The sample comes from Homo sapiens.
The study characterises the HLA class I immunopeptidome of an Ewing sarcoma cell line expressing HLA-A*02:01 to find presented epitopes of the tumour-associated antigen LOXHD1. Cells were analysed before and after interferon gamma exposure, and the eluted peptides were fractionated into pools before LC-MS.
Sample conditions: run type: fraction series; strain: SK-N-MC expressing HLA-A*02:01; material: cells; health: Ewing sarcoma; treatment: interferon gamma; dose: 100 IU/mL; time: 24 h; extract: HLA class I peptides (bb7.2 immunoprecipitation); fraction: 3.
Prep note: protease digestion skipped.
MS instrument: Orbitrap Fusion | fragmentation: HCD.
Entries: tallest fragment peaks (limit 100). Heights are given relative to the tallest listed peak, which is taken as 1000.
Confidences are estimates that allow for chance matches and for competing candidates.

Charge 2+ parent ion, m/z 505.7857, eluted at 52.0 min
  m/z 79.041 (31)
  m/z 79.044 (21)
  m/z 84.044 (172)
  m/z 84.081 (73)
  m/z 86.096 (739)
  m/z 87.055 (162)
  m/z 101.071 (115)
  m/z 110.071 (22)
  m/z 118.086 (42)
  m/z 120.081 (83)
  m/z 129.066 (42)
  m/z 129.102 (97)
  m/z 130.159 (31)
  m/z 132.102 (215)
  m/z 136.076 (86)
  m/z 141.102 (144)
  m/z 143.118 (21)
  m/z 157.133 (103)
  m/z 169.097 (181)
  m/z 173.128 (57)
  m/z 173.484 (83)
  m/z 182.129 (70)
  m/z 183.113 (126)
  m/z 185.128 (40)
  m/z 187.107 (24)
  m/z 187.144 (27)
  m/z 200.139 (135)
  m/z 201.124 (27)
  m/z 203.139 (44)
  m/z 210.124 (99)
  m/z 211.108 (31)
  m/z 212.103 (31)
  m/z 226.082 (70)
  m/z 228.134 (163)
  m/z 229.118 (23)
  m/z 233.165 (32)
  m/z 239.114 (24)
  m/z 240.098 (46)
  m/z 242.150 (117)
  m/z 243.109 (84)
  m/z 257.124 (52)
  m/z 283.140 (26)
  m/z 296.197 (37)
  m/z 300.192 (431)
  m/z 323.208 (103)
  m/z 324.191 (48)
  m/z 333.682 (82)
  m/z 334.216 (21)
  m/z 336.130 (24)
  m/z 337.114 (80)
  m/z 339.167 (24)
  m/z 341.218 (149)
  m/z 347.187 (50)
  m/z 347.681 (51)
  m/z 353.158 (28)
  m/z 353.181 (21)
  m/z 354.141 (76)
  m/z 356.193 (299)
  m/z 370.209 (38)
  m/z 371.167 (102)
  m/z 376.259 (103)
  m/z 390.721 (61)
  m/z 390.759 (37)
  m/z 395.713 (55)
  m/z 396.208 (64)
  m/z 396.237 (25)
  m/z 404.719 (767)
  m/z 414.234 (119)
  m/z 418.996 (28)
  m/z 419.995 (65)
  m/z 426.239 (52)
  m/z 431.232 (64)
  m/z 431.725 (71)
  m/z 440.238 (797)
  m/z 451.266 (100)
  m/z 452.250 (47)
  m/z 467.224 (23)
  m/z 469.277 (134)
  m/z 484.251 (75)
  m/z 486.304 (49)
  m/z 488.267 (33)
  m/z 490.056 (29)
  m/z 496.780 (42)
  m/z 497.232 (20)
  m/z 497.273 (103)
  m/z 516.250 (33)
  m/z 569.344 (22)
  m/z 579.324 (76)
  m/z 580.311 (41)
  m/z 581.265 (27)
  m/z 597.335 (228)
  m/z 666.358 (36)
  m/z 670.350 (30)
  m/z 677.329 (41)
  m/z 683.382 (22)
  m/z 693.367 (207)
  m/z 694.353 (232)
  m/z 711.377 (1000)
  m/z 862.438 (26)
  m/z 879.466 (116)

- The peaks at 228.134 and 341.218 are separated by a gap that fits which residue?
  They sit 113.084 apart, and that matches leucine or isoleucine (L/I) (residue mass 113.084).

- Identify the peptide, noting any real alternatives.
  - QVIQQNPAL, very strong

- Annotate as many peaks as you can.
  711.377: b6
86.096: L/I immonium
300.192: y3
694.353: b6-NH3
597.335: b5
132.102: y1
693.367: b6-H2O
169.097: internal PA
84.044: Q-NH3 immonium
228.134: b2
87.055: N immonium
341.218: b3
141.102: internal PA-CO
200.139: a2
469.277: b4
414.234: y4
242.150: internal IQ
879.466: b8
101.071: a1
497.273: p-NH3(2+)
323.208: b3-H2O
371.167: internal QQN
451.266: b4-H2O
210.124: b2-H2O
243.109: internal QN
579.324: b5-H2O
484.251: internal IQQN
257.124: internal QQ
324.191: b3-NH3
452.250: b4-NH3
203.139: y2
496.780: p-H2O(2+)
580.311: b5-NH3
185.128: y2-H2O
370.209: internal IQQ
212.103: internal NP
211.108: b2-NH3
670.350: y6
862.438: b8-NH3
283.140: internal NPA
569.344: a5
683.382: a6

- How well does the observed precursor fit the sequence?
  +1.2 ppm, based on a calculated m/z of 505.7851.

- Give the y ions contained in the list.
  y1, y2, y3, y4 and y6.